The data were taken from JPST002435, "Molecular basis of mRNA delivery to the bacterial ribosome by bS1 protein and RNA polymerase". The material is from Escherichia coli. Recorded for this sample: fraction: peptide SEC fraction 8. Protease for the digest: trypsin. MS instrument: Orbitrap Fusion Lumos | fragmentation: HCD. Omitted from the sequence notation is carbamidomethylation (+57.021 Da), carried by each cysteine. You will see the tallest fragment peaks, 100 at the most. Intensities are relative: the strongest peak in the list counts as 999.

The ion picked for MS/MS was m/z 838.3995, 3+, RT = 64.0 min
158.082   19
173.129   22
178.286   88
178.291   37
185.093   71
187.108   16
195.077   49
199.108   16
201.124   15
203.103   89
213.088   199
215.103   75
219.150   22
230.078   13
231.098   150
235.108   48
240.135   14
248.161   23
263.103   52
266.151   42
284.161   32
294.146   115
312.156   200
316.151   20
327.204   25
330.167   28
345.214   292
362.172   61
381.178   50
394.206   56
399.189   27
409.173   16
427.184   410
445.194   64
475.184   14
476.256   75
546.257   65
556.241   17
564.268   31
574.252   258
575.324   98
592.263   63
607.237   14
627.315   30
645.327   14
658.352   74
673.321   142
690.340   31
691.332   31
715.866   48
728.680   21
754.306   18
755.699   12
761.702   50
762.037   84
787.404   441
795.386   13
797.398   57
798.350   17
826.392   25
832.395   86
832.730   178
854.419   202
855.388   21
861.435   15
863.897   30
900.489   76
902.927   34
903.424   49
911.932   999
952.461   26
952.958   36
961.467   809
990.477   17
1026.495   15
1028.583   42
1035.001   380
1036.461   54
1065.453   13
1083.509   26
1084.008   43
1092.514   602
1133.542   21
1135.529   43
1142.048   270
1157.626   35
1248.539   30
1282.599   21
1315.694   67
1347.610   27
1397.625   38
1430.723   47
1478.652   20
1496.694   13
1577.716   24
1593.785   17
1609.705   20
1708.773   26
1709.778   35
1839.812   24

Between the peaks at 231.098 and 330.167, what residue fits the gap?
The step is 99.069; valine (V) has residue mass 99.068 and matches it.

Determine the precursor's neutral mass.
The expression (m/z − 1.00728) × 3 evaluates to 2512.177 Da.

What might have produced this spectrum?
  ETVDFVDNYDGTEKIPDVMPTK (99%)

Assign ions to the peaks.
int TV-CO at 173.13; int VD-CO at 187.11; int PT at 199.11; int TV at 201.12; a2 at 203.10; b2-H2O at 213.09; int VD at 215.10; int DN at 230.08; b2 at 231.10; int DF-CO at 235.11; y2 at 248.16; int DF at 263.10; b3-H2O at 312.16; int TVD at 316.15; y3-H2O at 327.20; b3 at 330.17; y3 at 345.21; int VDF at 362.17; y7++ at 394.21; b4-H2O at 427.18; b4 at 445.19; y4 at 476.26; a5 at 564.27; b5-H2O at 574.25; y5 at 575.32; b5 at 592.26; y12++ at 658.35; b6-H2O at 673.32; b6 at 691.33; y13++ at 715.87; y19+++ at 728.68; y20+++ at 761.70; y20+++ iso1 at 762.04; y7 at 787.40; y21+++ at 795.39; y14++ at 797.40; b14-H2O++ at 798.35; p-H2O+++ at 832.40; p-NH3+++ at 832.73; y15++ at 854.42; b15-NH3++ at 855.39; b15++ at 863.90; y8 at 900.49; y16-H2O++ at 902.93; b16-H2O++ at 903.42; y16++ at 911.93; y17-H2O++ at 952.46; y17-NH3++ at 952.96; y17++ at 961.47; y18-NH3++ at 1026.50; y9 at 1028.58; y18++ at 1035.00; b9-H2O at 1065.45; y19-H2O++ at 1083.51; y19-NH3++ at 1084.01; y19++ at 1092.51; y20-NH3++ at 1133.54; y20++ at 1142.05; y10 at 1157.63; y12 at 1315.69; y13 at 1430.72; y14 at 1593.79; b15-H2O at 1708.77; b15-H2O iso1 at 1709.78